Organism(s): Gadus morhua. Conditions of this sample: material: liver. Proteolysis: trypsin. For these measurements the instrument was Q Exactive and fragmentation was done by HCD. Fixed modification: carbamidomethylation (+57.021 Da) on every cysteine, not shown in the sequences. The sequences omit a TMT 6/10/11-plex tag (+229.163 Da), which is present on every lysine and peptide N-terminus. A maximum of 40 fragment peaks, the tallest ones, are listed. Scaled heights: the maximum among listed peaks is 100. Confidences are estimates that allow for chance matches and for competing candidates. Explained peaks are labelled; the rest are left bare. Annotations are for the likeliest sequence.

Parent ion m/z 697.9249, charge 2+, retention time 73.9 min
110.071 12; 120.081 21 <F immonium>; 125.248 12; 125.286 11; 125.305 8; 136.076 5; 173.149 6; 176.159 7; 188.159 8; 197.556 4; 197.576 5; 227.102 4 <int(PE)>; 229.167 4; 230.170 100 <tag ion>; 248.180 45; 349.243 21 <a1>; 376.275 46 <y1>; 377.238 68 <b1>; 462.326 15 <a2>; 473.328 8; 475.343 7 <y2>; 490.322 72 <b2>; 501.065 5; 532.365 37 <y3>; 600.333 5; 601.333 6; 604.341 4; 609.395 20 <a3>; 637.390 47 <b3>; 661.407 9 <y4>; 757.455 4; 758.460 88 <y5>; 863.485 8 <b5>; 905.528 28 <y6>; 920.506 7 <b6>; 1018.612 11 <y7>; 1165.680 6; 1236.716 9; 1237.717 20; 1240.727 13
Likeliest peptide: FLFPEGVK [99%]
PTMs: only the fixed ones
Elemental formula: C63[13C]8H109N11[15N]2O15
Theoretical neutral mass: 1393.8375 Da
Mass error: -1.6 ppm
Backbone bonds with an ion: 7 of 7
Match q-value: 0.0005
Neutral mass: 1393.835 Da
Order not shown by the fragments: none